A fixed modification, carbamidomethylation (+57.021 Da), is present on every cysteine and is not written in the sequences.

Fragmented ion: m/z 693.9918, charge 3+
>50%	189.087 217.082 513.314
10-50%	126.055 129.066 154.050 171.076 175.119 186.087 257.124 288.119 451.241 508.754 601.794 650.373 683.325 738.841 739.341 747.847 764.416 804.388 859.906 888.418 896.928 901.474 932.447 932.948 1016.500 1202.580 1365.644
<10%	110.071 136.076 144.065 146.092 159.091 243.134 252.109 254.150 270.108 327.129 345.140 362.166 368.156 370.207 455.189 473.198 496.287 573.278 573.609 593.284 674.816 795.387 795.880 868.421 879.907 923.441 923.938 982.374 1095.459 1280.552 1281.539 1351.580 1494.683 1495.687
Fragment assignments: [(110.07, "Imm-H"), (129.07, "int. AG"), (136.08, "Imm-Y"), (159.09, "Imm-W"), (175.12, "y1"), (186.09, "int. GQ"), (189.09, "a2"), (217.08, "b2"), (243.13, "int. IE"), (252.11, "int. HN"), (257.12, "int. AGQ"), (270.11, "b3-H2O"), (288.12, "b3"), (327.13, "b4-H2O"), (345.14, "b4"), (370.21, "int. AGQI"), (451.24, "y7++"), (455.19, "b5-H2O"), (473.20, "b5"), (496.29, "y4-NH3"), (508.75, "y8++"), (513.31, "y4"), (593.28, "y9-NH3++"), (601.79, "y9++"), (650.37, "y5"), (674.82, "y10-NH3++"), (683.33, "y10++"), (738.84, "y11-H2O++"), (739.34, "y11-H2O++ iso1"), (747.85, "y11++"), (764.42, "y6"), (795.39, "y12-H2O++"), (795.88, "y12-NH3++"), (804.39, "y12++"), (859.91, "y13-NH3++"), (868.42, "y13++"), (888.42, "y14-NH3++"), (896.93, "y14++"), (901.47, "y7"), (923.44, "y15-H2O++"), (923.94, "y15-NH3++"), (932.45, "y15++"), (932.95, "y15++ iso1"), (1016.50, "y8"), (1202.58, "y9"), (1365.64, "y10"), (1494.68, "y11"), (1495.69, "y11 iso1")]
Peptide: SEAGQIEYWDHNHPQIR
Est. probability: 99%
Modified residues: none | Precursor mass error: -1.1 ppm | Intensity explained: 89% | Bonds covered: 13 of 16 | Observed mass: 2078.954 Da | Order not shown by the fragments: S1-E2, P14-I16

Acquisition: Recorded for this sample: organism: Brassica napus; material: rapeseed protein isolate; extract: alkaline extraction, acid precipitation, soluble at pH 7.2, ultrafiltration 3 kDa. The peptides come from proteins digested with trypsin. The measurements used Orbitrap Exploris 480 as the mass spectrometer and HCD for fragmentation.